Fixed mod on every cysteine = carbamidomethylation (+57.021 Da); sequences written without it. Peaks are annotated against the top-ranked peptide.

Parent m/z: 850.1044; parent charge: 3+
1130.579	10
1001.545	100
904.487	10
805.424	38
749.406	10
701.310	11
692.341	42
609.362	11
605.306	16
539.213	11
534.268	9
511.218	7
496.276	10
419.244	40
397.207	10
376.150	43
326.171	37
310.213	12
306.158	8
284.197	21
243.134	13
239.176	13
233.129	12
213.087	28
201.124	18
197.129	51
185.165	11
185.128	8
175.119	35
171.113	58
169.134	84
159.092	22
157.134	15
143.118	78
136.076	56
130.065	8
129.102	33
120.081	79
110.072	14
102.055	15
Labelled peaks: 175.119 is y1 | 306.158 is y2 | 419.244 is y3 | 534.268 is y4 | 605.306 is y5 | 692.341 is y6 | 805.424 is y7 | 904.487 is y8 | 1001.545 is y9 | 1130.579 is y10 | 171.113 is b2 | 284.197 is b3 | 496.276 is b5 | 609.362 is b6 | 143.118 is a2 | 157.134 is int. AL-CO | 169.134 is int. PV-CO | 185.128 is int. AL | 197.129 is int. PV | 201.124 is int. IS | 213.087 is int. PD | 243.134 is int. LE | 310.213 is int. VLP | 326.171 is int. LPD | 376.150 is int. PYD | 539.213 is int. PYDY | 701.310 is int. PDLPYD | 102.055 is immonium E | 136.076 is immonium Y
Matches:
  AVLPDLPYDYSALEPVISADIMR (prob. 99%)
Formula: C116H182N26O36S
Calculated monoisotopic mass: 2547.2931 Da
Error: -0.7 ppm
Explained intensity: 80%
Bond coverage: 14 of 22
Neutral mass: 2547.291 Da
Order not fixed by the main ion series: A1-V2, P4-D5, P7-L13

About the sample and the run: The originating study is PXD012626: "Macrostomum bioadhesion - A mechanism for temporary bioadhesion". The specimen is from Macrostomum lignano. Sample details: strain: DV1. Digestion of the proteins employed trypsin. Recorded with HCD fragmentation (instrument: Q Exactive).